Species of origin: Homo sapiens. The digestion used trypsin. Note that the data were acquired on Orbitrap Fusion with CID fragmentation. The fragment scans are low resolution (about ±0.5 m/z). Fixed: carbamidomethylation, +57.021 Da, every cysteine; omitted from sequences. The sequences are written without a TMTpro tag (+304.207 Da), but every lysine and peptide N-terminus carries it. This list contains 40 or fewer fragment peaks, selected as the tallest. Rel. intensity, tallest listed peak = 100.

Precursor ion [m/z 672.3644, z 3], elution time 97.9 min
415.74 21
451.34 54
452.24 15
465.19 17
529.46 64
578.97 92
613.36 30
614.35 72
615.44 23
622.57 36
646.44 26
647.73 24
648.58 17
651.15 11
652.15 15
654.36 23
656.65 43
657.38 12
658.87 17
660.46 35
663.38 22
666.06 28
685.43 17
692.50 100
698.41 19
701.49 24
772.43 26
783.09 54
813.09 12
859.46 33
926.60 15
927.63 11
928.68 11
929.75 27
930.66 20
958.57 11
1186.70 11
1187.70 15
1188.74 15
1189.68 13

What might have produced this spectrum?
SWHDVQVSSAYK
Chance of being right: 0.99

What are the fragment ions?
| m/z | ion |
|---|---|
| 692.50 | b10-18^2 |
| 578.97 | b7^2 |
| 614.35 | y2 |
| 529.46 | b6^2 |
| 783.09 | b11^2 |
| 451.34 | y1 |
| 622.57 | b8^2 |
| 859.46 | y5 |
| 613.36 | b8-18^2 |
| 666.06 | b9^2 |
| 772.43 | y4 |
| 701.49 | b10^2 |
| 615.44 | y2 M+1 |
| 415.74 | b4^2 |
| 685.43 | y3 |
| 465.19 | b5^2 |
| 452.24 | y1 M+1 |
| 958.57 | y6 |
| 651.15 | y9^2 |

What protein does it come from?
Isoform 2 of Tumor protein D54 (TPD52L2, O43399-2), residues 96 to 107 (shared; other genes: 3).